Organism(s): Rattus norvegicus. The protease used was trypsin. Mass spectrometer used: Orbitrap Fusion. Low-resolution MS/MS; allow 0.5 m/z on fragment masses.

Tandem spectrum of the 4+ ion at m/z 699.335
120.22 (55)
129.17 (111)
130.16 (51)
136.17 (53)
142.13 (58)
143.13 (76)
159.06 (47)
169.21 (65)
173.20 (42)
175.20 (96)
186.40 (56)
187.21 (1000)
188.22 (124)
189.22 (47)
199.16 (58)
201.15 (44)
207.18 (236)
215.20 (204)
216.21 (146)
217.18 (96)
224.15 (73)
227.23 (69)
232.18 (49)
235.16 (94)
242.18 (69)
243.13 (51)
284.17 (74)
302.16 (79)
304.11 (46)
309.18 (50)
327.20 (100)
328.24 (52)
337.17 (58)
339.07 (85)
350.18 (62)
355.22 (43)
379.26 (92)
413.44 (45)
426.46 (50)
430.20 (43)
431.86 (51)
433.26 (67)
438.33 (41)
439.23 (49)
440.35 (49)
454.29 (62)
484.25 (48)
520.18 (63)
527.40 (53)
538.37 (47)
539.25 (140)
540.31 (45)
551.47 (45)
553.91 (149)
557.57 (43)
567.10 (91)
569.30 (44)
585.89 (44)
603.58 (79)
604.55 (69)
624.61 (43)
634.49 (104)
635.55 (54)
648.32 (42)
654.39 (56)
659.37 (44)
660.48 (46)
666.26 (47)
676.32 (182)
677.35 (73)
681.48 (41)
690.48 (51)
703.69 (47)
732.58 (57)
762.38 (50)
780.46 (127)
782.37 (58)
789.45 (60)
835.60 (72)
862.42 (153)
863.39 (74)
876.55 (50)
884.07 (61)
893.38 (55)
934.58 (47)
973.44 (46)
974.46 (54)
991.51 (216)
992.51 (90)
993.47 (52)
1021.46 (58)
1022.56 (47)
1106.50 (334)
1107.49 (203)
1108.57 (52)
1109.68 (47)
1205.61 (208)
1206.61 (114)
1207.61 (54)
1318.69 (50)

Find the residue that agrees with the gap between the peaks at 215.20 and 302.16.
They sit 86.96 apart, and that matches serine (S) (residue mass 87.03).

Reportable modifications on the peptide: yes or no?
Yes. The peptide carries the following: carbamidomethylation on C22.

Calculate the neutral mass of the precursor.
2793.311 Da, obtained as 4 × (m/z − 1.00728).

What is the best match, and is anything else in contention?
  TLSFDTSKLNQPGSIVDEGEHC[Carbamidomethyl]FGR (prob. 99%)

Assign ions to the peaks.
175.20 (y1+ +R), 232.18 (y2+ +G), 379.26 (y3+ +F), 539.25 (y4+ +C[Carbamidomethyl]), 676.32 (y5+ +H), 862.42 (y7+ +GE), 991.51 (y8+ +E), 1106.50 (y9+ +D), 553.91 (y9++), 1205.61 (y10+ +V), 1318.69 (y11+ +I), 780.46 (y14++ +PGS), 215.20 (b2+ +TL), 302.16 (b3+ +S), 659.37 (y5-NH3+), 973.44 (y8-H2O+), 974.46 (y8-NH3+), 284.17 (b3-H2O+), 187.21 (a2+), 120.22 (imm. F), 540.31 (y4+ M+1), 677.35 (y5+ M+1), 863.39 (y7+ M+1), 992.51 (y8+ M+1), 1107.49 (y9+ M+1), 1206.61 (y10+ M+1)